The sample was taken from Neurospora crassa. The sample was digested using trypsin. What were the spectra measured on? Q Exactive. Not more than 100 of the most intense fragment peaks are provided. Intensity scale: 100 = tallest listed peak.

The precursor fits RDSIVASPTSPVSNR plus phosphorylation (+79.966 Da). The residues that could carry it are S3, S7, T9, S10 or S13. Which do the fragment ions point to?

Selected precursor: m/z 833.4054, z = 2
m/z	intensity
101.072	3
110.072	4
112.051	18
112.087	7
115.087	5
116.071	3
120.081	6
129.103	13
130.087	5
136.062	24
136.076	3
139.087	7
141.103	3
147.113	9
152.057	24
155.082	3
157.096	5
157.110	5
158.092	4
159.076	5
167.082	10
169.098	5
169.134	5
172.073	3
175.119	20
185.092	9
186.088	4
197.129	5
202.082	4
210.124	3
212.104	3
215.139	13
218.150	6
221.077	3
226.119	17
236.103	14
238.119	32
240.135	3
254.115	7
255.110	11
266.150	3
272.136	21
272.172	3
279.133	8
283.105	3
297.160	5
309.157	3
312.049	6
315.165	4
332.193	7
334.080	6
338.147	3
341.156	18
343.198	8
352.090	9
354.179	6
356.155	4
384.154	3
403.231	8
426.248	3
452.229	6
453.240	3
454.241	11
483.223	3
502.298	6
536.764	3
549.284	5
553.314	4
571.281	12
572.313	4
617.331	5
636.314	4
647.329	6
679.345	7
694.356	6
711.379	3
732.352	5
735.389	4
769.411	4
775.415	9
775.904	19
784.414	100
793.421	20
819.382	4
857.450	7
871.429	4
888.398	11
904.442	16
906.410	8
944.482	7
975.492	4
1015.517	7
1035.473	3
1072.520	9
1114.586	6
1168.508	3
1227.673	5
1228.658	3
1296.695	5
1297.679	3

The signal assigned to y9+ at 944.482, y10+ at 1015.517 and y11+ at 1114.586 is compatible with S3 and not with S7. A modification at S3 accounts for y8+ at 857.450, b8+ at 906.410 and y10+ at 1015.517, whereas one at T9 does not. S3 accounts for y8+ at 857.450, b8+ at 906.410 and y10+ at 1015.517, which S10 cannot do. Position of the modification: S3. Written out: RDS(+79.97)IVASPTSPVSNR.

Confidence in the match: high
Fragment assignments:
- precursor-H3PO4++, 784.414
- b2+, 272.136
- y1+, 175.119
- b3-H3PO4+, 341.156
- b8-H2O+, 888.398
- b2-NH3+, 255.110
- b4-H3PO4+, 454.241
- b8+, 906.410
- immonium R-NH3, 112.087
- y8+, 857.450
- y10+, 1015.517
- y9+, 944.482
- y11+, 1114.586
- y12+, 1227.673
- y1-H2O+, 157.110
- y11-NH3++, 549.284
- y13-H3PO4+, 1296.695
- y1-NH3+, 158.092
- b5-H3PO4+, 553.314
- y5+, 572.313
- b7-H3PO4+, 711.379